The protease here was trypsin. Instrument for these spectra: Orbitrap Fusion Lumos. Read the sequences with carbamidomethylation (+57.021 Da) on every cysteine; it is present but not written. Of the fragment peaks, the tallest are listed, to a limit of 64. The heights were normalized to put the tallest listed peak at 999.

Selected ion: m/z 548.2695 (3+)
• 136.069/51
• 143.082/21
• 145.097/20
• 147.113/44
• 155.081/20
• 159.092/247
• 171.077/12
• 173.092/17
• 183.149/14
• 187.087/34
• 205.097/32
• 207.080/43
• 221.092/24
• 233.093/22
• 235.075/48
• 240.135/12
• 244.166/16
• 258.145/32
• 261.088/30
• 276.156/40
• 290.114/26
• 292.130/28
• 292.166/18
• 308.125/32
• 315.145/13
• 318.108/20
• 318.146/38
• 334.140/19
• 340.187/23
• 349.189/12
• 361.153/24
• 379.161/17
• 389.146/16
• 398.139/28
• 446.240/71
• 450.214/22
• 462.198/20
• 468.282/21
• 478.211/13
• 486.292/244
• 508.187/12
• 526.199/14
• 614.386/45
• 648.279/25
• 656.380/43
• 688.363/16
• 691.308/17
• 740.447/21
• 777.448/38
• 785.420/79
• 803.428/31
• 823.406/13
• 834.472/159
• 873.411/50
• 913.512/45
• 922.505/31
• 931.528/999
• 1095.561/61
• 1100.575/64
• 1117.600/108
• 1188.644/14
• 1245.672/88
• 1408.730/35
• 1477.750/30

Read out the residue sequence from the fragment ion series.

For the precursor at m/z 548.2695 in charge state 3+, the neutral mass is 1641.787 Da.

Take water plus a proton (19.018) as the start and read the y series from the C-terminus:
y1 147.113: +128.095 = K
y2 276.156: +129.043 = E
y4 486.292: +210.136 = possibly L/I + P
y5 614.386: +128.094 = K
y6 777.448: +163.062 = Y
y7 834.472: +57.024 = G
y8 931.528: +97.056 = P
y9 1117.600: +186.072 = W
y10 1188.644: +71.044 = A
y11 1245.672: +57.028 = G
y12 1408.730: +163.058 = Y
Whole peptide (MH+) minus the last y ion: 234.06 = possibly M(+15.99) + S

From the N-terminus, the b series, with one proton (1.007) as its origin:
b2 235.075: +234.068 = possibly M(+15.99) + S
b3 398.139: +163.064 = Y
b? 526.199: +128.060 = possibly Q, or A + G

Result: [gap 234.068]YGAWPGYK[gap 210.136]EK, incomplete where a mass is shown.

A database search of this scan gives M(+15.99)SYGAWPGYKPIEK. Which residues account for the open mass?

234.068 = M(+15.99)S (calculated 234.067)
210.136 = PI (calculated 210.137)
Peptide mass: 1641.786 Da (calculated).

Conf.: 99%
Assignments: 147.113 = y1 +K, 276.156 = y2 +E, 486.292 = y4 +PI, 614.386 = y5 +K, 777.448 = y6 +Y, 834.472 = y7 +G, 931.528 = y8 +P, 1117.600 = y9 +W, 1188.644 = y10 +A, 1245.672 = y11 +G, 1408.730 = y12 +Y, 235.075 = b2 +M(+15.99)S, 398.139 = b3 +Y, 526.199 = b5 +GA, 258.145 = y2-H2O, 468.282 = y4-H2O, 913.512 = y8-H2O, 1100.575 = y9-NH3, 1477.750 = y13-H2O, 171.077 = b2-CH4SO, 334.140 = b3-CH4SO, 462.198 = b5-CH4SO, 508.187 = b5-H2O, 648.279 = b6-CH4SO, 207.080 = a2, 155.081 = internal PG, 221.092 = internal YG, 290.114 = internal SYG-H2O, 292.130 = internal YGA, 292.166 = internal YK, 308.125 = internal SYG, 315.145 = internal GAW, 318.146 = internal PGY, 340.187 = internal PIE, 349.189 = internal GYK, 379.161 = internal SYGA, 446.240 = internal PGYK, 478.211 = internal YGAW, 656.380 = internal PGYKPI, 159.092 = imm. W